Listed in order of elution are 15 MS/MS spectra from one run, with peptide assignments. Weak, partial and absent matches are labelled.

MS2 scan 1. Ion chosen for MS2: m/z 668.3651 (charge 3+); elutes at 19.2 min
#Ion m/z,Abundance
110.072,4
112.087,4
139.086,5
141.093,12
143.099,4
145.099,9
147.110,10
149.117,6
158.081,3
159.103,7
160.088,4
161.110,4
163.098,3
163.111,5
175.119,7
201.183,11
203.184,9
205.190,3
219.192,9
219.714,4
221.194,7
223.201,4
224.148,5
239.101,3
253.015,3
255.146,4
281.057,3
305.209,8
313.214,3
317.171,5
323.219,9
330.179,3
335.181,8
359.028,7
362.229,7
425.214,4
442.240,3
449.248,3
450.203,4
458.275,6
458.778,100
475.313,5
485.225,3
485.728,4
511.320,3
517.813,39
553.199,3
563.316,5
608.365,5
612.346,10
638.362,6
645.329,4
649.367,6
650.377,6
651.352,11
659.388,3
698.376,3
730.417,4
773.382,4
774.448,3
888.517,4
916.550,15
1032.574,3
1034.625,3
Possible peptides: unassigned

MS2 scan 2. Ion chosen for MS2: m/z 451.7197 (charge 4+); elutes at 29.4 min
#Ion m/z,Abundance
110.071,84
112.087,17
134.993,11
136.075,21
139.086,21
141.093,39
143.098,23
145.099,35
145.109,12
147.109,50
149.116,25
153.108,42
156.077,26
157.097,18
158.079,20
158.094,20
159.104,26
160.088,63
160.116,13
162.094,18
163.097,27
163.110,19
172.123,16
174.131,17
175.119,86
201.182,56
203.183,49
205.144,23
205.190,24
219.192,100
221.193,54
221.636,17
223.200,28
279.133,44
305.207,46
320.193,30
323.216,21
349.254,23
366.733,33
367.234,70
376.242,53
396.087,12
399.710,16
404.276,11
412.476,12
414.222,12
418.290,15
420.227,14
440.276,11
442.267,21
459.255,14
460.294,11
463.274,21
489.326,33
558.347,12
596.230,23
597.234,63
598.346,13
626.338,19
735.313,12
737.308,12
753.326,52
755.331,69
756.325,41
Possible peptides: unidentified

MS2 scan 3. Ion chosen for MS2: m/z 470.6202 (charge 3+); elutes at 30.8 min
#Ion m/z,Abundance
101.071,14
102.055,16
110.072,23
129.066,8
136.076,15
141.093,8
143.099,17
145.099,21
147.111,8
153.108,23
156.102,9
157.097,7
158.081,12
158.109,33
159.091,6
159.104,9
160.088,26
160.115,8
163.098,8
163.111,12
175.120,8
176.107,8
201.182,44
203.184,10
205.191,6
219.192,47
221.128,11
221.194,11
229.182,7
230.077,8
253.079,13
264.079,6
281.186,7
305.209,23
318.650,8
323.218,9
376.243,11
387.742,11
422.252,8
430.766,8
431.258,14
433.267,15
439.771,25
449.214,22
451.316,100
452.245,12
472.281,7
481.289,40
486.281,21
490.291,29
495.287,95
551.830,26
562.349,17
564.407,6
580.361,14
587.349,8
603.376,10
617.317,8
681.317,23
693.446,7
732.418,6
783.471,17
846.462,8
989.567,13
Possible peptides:
1. [iTRAQ8plex]-QGLENLK[iTRAQ8plex] (prob. 0.90)
Matched intensity: 22%
Assigned peaks: 451.32 y1+, 564.41 y2+, 433.27 b1+, 490.29 b2+, 603.38 b3+, 732.42 b4+, 846.46 b5+, 472.28 b2-H2O+, 101.07 Q immonium, 102.06 E immonium, 305.21 tag ion

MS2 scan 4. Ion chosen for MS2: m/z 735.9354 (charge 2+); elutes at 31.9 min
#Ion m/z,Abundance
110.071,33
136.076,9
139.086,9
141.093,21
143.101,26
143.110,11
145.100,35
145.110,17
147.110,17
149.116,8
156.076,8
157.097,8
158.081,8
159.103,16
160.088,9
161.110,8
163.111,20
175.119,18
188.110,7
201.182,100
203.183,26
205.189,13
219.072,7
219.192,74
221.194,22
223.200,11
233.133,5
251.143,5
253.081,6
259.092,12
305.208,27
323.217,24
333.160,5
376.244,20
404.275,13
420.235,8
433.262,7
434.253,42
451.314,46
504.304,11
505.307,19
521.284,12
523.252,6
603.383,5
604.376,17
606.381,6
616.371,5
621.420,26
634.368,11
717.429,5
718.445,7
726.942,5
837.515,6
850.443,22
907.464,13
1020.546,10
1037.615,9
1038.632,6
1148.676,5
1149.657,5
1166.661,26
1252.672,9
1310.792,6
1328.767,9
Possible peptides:
1. [iTRAQ8plex]-ESLTDGIK[iTRAQ8plex] (prob. 0.70)
Assigned peaks: 451.31 y1+, 621.42 y3+, 1037.62 y7+, 434.25 b1+, 521.28 b2+, 634.37 b3+, 850.44 b5+, 907.46 b6+, 1020.55 b7+, 305.21 tag ion

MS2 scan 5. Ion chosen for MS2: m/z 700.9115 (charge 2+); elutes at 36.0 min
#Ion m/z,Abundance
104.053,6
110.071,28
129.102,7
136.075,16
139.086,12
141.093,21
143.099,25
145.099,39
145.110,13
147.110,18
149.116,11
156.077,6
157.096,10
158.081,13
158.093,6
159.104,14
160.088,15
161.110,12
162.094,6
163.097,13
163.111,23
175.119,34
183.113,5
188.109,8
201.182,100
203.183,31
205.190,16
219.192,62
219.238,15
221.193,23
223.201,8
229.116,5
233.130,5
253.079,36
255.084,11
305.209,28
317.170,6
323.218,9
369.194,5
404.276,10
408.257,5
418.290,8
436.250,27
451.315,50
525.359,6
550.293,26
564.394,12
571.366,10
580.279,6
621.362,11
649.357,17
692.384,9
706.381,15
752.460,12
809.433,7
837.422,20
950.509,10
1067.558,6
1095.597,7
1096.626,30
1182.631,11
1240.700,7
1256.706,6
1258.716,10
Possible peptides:
1. [iTRAQ8plex]-MNVGMIK[iTRAQ8plex] (prob. 0.80)
Assigned peaks: 451.32 y1+, 564.39 y2+, 752.46 y4+, 436.25 b1+, 550.29 b2+, 649.36 b3+, 706.38 b4+, 837.42 b5+, 950.51 b6+, 408.26 a1+, 621.36 a3+, 104.05 M immonium, 305.21 tag ion

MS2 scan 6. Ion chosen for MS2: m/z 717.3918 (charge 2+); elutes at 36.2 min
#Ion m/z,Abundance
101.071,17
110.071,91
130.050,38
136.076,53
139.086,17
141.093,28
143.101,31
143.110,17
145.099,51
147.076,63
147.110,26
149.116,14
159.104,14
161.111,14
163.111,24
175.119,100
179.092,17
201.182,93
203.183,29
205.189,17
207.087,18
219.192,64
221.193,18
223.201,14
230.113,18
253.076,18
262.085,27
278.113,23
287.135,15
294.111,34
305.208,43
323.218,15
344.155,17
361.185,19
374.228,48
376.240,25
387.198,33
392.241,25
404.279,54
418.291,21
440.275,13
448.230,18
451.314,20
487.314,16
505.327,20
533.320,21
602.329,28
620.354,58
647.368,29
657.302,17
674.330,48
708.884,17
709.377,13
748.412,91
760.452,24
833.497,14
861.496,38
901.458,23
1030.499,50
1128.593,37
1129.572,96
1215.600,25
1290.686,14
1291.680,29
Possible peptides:
1. [iTRAQ8plex]-VENIPEIC[Carbamidomethyl]R (prob. 0.85)
Matched intensity: 20%
Assigned peaks: 175.12 y1+, 448.23 y3+, 674.33 y5+, 901.46 y7+, 1030.50 y8+, 404.28 b1+, 533.32 b2+, 647.37 b3+, 760.45 b4+, 657.30 y5-NH3+, 505.33 a2+, 708.88 parent-NH3++

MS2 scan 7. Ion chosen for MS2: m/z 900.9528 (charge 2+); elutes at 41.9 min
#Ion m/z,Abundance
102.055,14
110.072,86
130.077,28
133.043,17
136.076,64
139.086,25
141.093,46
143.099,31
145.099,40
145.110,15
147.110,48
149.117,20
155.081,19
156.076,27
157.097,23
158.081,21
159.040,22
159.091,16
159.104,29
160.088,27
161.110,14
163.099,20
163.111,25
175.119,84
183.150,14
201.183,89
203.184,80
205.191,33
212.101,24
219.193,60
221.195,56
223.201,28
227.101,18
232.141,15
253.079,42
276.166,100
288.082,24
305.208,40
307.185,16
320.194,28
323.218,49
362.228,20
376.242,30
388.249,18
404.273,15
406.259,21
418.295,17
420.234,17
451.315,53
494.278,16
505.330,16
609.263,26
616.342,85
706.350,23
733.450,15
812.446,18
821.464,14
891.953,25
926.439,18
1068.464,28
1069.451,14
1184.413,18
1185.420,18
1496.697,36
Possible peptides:
1. [iTRAQ8plex]-TVLDSVTGDMSDTR (prob. 0.80)
Assigned peaks: 175.12 y1+, 276.17 y2+, 609.26 y5+, 1068.46 y10+, 406.26 b1+, 505.33 b2+, 733.45 b4+, 891.95 parent-H2O++

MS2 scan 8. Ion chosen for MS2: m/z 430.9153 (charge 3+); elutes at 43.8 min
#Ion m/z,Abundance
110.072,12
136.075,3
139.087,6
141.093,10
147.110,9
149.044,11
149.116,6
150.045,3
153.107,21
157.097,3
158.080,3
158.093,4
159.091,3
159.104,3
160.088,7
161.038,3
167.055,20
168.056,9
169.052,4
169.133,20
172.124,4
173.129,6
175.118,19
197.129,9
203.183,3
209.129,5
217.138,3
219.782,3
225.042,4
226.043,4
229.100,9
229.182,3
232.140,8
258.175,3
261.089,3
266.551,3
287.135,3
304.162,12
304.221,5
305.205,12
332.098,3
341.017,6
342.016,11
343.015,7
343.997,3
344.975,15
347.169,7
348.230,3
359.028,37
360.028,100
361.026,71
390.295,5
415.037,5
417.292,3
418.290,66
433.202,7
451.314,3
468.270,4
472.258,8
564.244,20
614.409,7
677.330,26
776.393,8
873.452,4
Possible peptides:
1. [iTRAQ8plex]-LPVIMEER (prob. 0.98)
Matched intensity: 26%
Assigned peaks: 175.12 y1+, 304.16 y2+, 433.20 y3+, 564.24 y4+, 677.33 y5+, 776.39 y6+, 873.45 y7+, 418.29 b1+, 614.41 b3+, 158.09 y1-NH3+, 287.14 y2-NH3+, 390.30 a1+

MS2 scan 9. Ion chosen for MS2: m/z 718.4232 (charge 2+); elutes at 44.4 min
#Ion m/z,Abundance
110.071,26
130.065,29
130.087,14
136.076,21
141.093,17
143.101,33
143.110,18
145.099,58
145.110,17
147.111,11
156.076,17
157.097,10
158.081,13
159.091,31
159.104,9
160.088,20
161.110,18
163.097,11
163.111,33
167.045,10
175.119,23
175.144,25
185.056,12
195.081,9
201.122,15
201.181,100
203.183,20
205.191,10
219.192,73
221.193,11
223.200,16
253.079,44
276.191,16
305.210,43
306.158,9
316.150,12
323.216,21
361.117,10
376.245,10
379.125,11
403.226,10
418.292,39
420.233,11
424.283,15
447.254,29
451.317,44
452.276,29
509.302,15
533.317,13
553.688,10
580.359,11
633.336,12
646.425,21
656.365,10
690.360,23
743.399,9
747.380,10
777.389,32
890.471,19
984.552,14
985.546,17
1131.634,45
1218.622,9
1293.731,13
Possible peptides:
1. [iTRAQ8plex]-FGFSLEK[iTRAQ8plex] (prob. 0.70)
Assigned peaks: 451.32 y1+, 580.36 y2+, 984.55 y6+, 452.28 b1+, 509.30 b2+, 656.37 b3+, 743.40 b4+, 985.55 b6+, 424.28 a1+, 305.21 tag ion

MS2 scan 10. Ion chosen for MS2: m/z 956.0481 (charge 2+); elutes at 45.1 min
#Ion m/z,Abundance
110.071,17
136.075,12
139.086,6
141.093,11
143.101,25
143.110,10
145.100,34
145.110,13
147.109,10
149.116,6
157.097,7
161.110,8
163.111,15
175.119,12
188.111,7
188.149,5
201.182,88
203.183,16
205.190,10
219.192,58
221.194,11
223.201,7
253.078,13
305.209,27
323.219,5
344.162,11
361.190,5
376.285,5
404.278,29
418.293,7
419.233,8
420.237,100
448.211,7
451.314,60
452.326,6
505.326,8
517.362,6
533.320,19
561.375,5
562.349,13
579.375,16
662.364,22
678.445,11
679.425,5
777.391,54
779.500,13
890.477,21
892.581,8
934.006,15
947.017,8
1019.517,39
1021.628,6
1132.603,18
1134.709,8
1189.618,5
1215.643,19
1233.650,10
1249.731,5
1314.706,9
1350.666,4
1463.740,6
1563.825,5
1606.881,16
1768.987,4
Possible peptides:
1. [iTRAQ8plex]-LDEDTLQIIDK[iTRAQ8plex] (prob. 0.70)
2. [iTRAQ8plex]-LDEDLTQIIDK[iTRAQ8plex] (prob. 0.10)
These differ by one swap of neighbours.
Assigned peaks for the first candidate: 451.31 y1+, 679.43 y3+, 1134.71 y7+, 1249.73 y8+, 418.29 b1+, 533.32 b2+, 662.36 b3+, 777.39 b4+, 1215.64 b8-NH3+, 505.33 a2+, 305.21 tag ion

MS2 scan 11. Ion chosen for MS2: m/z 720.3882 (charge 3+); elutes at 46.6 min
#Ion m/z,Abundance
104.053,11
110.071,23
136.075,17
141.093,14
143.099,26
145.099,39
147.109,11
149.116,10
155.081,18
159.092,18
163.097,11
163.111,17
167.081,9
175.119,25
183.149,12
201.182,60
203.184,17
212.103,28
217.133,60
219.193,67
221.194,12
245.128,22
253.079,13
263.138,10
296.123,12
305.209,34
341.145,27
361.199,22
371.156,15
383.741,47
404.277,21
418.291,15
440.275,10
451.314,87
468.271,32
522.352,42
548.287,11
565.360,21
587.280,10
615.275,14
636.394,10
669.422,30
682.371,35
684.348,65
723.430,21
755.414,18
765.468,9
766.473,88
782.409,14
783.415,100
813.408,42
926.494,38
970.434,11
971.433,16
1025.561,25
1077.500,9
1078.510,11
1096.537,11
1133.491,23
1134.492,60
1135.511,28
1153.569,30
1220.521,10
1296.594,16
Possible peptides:
1. [iTRAQ8plex]-VYDMLVPNEASANK[iTRAQ8plex] (prob. 0.98)
Matched intensity: 21%
Assigned peaks: 451.31 y1+, 565.36 y2+, 636.39 y3+, 723.43 y4+, 404.28 b1+, 682.37 b3+, 813.41 b4+, 926.49 b5+, 1025.56 b6+, 104.05 M immonium, 136.08 Y immonium, 305.21 tag ion

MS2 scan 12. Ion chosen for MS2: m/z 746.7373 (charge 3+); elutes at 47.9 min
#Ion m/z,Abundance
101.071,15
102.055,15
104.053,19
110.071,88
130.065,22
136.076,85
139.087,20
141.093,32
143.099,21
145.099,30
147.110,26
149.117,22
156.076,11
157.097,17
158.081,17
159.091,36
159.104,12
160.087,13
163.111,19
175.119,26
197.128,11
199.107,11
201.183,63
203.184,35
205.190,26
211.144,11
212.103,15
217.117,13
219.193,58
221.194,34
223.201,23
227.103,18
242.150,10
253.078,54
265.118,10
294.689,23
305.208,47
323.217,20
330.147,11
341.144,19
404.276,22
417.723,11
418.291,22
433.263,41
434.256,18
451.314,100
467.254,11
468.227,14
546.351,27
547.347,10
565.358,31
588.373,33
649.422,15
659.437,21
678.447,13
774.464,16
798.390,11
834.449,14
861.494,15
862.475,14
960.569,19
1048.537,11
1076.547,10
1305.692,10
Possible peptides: unidentified

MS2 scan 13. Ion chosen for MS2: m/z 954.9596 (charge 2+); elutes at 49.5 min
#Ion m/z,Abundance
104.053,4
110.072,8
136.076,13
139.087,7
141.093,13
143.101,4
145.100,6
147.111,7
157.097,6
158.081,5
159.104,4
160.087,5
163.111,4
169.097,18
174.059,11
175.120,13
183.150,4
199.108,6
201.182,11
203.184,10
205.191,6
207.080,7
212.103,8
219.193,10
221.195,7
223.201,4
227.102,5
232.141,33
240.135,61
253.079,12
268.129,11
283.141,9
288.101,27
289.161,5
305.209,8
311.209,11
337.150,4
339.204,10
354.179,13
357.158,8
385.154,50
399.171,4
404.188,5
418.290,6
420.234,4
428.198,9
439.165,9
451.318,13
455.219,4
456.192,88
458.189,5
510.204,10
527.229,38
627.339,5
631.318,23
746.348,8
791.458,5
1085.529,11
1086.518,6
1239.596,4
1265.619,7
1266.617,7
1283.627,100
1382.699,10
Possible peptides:
1. [Acetyl]-MNPAAVPTPLEDVQGDGR (prob. 0.99)
Matched intensity: 70%
Assigned peaks: 175.12 y1+, 232.14 y2+, 404.19 y4+, 631.32 y6+, 746.35 y7+, 1085.53 y10+, 1283.63 y12+, 1382.70 y13+, 174.06 b1+, 288.10 b2+, 385.15 b3+, 456.19 b4+, 527.23 b5+, 1265.62 y12-H2O+, 439.17 b4-NH3+, 510.20 b5-NH3+, 357.16 a3+, 428.20 a4+, 169.10 int. PA, 199.11 int. PT, 212.10 int. NP, 240.14 int. PAA, 283.14 int. NPA, 339.20 int. PAAV, 354.18 int. NPAA, 104.05 M immonium, 1266.62 y12-H2O+ isotope

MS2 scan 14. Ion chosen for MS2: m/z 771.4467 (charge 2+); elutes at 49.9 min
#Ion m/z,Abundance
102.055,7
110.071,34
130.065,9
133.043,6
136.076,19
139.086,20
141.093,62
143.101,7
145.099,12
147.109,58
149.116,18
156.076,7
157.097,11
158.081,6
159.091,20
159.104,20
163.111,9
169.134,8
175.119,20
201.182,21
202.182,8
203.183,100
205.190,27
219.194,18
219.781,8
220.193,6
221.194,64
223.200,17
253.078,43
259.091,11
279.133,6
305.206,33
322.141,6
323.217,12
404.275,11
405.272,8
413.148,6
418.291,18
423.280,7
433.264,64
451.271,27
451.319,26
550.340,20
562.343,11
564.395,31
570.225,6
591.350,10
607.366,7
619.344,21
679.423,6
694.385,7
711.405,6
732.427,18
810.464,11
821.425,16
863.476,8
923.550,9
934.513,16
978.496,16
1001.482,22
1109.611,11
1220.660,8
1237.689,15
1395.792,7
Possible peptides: no peptide assigned

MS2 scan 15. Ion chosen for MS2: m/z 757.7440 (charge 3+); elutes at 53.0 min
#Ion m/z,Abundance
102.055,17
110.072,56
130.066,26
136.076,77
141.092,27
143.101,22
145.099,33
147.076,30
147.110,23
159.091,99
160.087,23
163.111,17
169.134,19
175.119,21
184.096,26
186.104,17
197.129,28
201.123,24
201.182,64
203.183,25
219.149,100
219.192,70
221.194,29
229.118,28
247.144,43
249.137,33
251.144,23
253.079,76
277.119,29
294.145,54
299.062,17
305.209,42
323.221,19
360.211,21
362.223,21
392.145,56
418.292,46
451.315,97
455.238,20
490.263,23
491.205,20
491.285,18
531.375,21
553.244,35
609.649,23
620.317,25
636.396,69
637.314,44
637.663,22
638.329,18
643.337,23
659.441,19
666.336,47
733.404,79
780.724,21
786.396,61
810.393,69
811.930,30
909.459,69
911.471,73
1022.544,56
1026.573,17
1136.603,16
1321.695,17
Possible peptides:
1. [iTRAQ8plex]-GEFGDVLLGEWQGQK[iTRAQ8plex] (prob. 0.95)
Matched intensity: 21%
Assigned peaks: 451.32 y1+, 636.40 y3+, 1136.60 y7+, 810.39 b5+, 909.46 b6+, 1022.54 b7+, 1321.70 b10+, 102.06 E immonium, 159.09 W immonium

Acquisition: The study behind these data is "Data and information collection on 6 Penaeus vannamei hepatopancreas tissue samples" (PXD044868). The sample originates from Penaeus vannamei. Experimental condition: material: hepatopancreas; treatment: white spot syndrome virus infection; time: 12 h post infection. Proteolytic enzyme: trypsin. The mass spectrometer used for acquisition was Q Exactive HF.